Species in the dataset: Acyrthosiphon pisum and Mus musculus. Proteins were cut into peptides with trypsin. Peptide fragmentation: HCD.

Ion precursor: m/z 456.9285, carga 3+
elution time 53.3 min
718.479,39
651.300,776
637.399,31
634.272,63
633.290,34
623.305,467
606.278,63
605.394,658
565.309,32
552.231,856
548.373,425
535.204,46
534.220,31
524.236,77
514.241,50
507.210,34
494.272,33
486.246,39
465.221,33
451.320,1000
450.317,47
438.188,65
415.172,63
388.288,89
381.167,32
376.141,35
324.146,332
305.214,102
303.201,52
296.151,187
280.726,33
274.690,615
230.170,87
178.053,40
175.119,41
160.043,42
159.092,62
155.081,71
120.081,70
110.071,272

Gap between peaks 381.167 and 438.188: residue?
The interval measures 57.021 and matches glycine (G), residue mass 57.021.

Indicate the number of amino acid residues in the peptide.
Residues: 10.

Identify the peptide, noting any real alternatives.
- HWGGNVLGPK(tmtpro), 0.99

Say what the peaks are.
| m/z | ion |
|---|---|
| 451.320 | y1 |
| 548.373 | y2 |
| 274.690 | y2++ |
| 605.394 | y3 |
| 303.201 | y3++ |
| 718.479 | y4 |
| 324.146 | b2 |
| 381.167 | b3 |
| 438.188 | b4 |
| 552.231 | b5 |
| 651.300 | b6 |
| 534.220 | b5-H2O |
| 535.204 | b5-NH3 |
| 633.290 | b6-H2O |
| 634.272 | b6-NH3 |
| 296.151 | a2 |
| 524.236 | a5 |
| 623.305 | a6 |
| 155.081 | internal-GP |
| 415.172 | internal-WGGN |
| 110.071 | imm H |
| 159.092 | imm W |
| 305.214 | tag ion |